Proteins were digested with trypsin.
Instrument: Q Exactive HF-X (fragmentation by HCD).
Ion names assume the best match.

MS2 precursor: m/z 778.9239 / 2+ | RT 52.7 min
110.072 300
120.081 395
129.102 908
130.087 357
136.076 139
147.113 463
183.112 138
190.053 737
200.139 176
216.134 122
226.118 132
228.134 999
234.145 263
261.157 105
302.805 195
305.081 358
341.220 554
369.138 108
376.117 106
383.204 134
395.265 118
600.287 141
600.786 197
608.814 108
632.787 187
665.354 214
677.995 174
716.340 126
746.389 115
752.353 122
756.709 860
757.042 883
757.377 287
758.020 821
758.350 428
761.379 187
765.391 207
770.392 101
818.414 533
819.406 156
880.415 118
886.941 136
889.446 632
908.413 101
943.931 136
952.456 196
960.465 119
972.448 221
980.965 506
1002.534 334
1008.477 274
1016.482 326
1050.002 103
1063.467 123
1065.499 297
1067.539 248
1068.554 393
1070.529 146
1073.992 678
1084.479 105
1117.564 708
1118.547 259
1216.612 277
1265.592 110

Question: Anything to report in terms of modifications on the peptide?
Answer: Negative.

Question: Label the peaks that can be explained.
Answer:
y1 +K	147.113
y2 +N	261.157
y6	761.379
y7 +G	818.414
y8 +A	889.446
y9 +L	1002.534
y10 +D	1117.564
y11 +V	1216.612
y11(2+)	608.814
y12(2+) +L	665.354
b2 +LN	228.134
b3 +L	341.220
y1-18	129.102
y1-17	130.087
a2	200.139

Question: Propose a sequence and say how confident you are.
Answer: LNLVDLAGSERQNK, 99%